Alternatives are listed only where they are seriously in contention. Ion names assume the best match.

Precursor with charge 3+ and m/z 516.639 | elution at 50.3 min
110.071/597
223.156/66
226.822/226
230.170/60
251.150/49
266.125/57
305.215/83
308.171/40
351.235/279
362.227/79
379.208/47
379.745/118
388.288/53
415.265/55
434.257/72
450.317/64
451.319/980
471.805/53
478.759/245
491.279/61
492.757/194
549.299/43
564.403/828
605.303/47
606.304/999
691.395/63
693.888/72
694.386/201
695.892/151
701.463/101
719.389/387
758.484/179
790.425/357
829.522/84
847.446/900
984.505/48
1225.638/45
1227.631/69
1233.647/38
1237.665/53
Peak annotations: b3 606.30, y1 451.32, b6 847.45, y2 564.40, immonium H 110.07, b4 719.39, b5 790.43, y3(2+) 351.24, b7(2+) 492.76, y4 758.48, y4(2+) 379.75, y3 701.46, y5 829.52, whole tag 305.22, b1 434.26, internal HL-28 223.16, a4 691.40, b2 491.28, internal AGH 266.13, y5(2+) 415.27, y6(2+) 471.81, internal HL 251.15, b7 984.51, internal IAGH 379.21, b8(2+) 549.30, internal GHL 308.17
Likeliest peptide: [+304.2071]-EGDIAGHLK[+304.2071] (99%)
Mods: a TMTpro tag on the N-terminus and a TMTpro tag on K9
Chemical formula: C56[13C]14H116N14[15N]4O20
Theoretical neutral mass: 1546.8964 Da
Cleavages seen: 8 of 8
Source protein: Carboxyl-terminal protease (ctpA, Q6MRC0)

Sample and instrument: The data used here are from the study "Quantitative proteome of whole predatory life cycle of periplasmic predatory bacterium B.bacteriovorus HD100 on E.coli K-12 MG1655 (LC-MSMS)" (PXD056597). Sample: Bdellovibrio bacteriovorus HD100. Sample conditions: strain: HD100 and K-12 MG1655; material: cell pellet; genotype: wild type; medium: Ca/HEPES buffer. Digestion was done with trypsin. Measured on Orbitrap Fusion Lumos.